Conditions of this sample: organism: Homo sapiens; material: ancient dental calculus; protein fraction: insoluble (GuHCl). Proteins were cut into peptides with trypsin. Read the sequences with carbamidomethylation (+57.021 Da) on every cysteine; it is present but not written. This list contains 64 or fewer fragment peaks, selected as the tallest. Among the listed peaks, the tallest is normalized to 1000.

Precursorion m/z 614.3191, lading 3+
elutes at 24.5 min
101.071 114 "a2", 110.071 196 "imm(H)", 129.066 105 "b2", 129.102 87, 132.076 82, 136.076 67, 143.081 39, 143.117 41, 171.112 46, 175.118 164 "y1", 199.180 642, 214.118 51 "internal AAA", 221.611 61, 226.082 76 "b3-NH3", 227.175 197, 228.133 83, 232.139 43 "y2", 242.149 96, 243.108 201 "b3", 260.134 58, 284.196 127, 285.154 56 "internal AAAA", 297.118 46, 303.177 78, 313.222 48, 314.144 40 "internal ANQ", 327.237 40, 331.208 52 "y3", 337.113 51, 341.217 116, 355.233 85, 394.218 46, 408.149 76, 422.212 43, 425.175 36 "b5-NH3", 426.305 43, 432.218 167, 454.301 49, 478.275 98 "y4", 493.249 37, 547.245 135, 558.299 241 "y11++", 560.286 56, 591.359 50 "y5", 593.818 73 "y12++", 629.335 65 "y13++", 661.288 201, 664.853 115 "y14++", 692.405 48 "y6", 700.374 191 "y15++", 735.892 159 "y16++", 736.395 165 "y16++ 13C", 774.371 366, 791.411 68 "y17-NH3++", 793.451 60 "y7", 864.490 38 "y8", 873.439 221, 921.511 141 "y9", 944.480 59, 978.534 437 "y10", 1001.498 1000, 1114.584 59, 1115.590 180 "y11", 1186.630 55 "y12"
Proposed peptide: GANQAAAAAHGGATTLFVGR (99%)
Modified residues: none
Elemental formula: C78H125N27O25
Matched intensity: 42%
Bond coverage: 18 of 19
Order not shown by the fragments: G1-A2
Looks chimeric with: IIGAVLNDEQR (2+, m/z 614.34): 227.175: b2, 284.196: b3, 303.177: y2, 355.233: b4, 432.218: y3, 454.301: b5, 547.245: y4, 661.288: y5, 774.371: y6, 873.439: y7, 944.480: y8, 1001.498: y9, 1114.584: y10